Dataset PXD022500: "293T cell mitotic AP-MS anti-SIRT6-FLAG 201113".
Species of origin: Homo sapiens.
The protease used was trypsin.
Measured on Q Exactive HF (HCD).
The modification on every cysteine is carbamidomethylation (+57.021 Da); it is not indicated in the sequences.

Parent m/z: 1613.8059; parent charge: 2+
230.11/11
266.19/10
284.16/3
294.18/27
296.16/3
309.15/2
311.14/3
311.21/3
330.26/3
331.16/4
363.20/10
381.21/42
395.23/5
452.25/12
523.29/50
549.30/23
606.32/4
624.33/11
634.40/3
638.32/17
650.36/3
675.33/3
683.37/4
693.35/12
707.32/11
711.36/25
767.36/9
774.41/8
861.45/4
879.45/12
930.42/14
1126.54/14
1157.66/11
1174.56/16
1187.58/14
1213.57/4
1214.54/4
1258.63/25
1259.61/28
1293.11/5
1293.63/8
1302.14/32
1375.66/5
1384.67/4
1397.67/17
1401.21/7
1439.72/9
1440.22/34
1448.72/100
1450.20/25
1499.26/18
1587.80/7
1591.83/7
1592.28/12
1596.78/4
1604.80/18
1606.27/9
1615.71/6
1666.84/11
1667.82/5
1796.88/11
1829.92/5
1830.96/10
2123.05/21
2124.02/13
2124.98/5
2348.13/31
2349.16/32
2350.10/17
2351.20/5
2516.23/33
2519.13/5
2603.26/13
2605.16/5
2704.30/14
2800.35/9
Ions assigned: 294.18 = y2+ +FK, 381.21 = y3+ +S, 452.25 = y4+ +A, 523.29 = y5+ +A, 638.32 = y6+ +D, 767.36 = y7+ +E, 930.42 = y8+ +Y, 1126.54 = y10+ +PV, 1213.57 = y11+ +S, 1397.67 = y13+ +PS, 1666.84 = y15+ +RL, 2123.05 = y19+, 2348.13 = y21+ +PQ, 1174.56 = y21++, 2516.23 = y23+ +PA, 1258.63 = y23++, 2603.26 = y24+ +S, 1302.14 = y24++, 1448.72 = y27++ +PPV, 1499.26 = y28++ +T, 230.11 = b2+ +TQ, 331.16 = b3+ +T, 624.33 = b6+ +PPV, 711.36 = b7+ +S, 879.45 = b9+ +PA, 1829.92 = b17+, 2704.30 = b25+, 363.20 = y3-H2O+, 1293.11 = y24-H2O++, 1293.63 = y24-NH3++, 1439.72 = y27-H2O++, 1440.22 = y27-NH3++, 606.32 = b6-H2O+, 693.35 = b7-H2O+, 861.45 = b9-H2O+, 683.37 = a7+, 1604.80 = precursor-H2O++, 284.16 = int PVS, 296.16 = int TPP, 395.23 = int TPPV, 549.30 = int PPVSPA
Sequence: TQTPPVSPAPQPTEERLPSSPVYEDAASFK (very strong, 99%)
PTMs: none
Monoisotopic mass: 3225.5830 Da
Mass error: +4.4 ppm
Backbone bonds with an ion: 17 of 29
Organism: Homo sapiens
Observed mass: 3225.597 Da
Residues the ladder does not order: T1-Q2, P4-V6, P8-A9, P10-Q11, P12-E15, R16-L17, P18-S19, P21-V22, F29-K30